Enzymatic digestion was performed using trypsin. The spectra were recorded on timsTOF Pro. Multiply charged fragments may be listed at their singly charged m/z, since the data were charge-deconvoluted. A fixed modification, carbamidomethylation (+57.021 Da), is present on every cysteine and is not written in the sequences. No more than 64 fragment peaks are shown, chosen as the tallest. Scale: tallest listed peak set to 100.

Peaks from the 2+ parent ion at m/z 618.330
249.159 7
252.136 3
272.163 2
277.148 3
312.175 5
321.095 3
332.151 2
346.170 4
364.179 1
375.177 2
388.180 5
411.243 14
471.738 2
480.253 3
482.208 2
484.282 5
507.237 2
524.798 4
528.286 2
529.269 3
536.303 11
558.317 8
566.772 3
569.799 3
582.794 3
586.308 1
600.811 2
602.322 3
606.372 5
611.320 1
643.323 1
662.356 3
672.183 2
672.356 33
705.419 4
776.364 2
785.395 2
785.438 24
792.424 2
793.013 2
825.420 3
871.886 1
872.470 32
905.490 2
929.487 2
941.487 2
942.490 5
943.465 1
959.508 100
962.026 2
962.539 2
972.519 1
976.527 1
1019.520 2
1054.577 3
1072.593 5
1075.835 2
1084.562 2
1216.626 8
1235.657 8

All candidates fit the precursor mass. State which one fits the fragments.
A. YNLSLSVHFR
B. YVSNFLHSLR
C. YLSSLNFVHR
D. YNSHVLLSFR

The answer is C.

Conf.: secure, 99%
Marked peaks:
- a2+, 249.159
- y2+, 312.175
- b3-H2O+, 346.170
- y3+, 411.243
- y8-NH3++, 471.738
- y8++, 480.253
- y9-NH3++, 528.286
- y4+, 558.317
- y5+, 672.356
- y6+, 785.438
- b7+, 825.420
- y7+, 872.470
- y8-H2O+, 941.487
- y8-NH3+, 942.490
- y8+, 959.508
- y9-H2O+, 1054.577
- y9+, 1072.593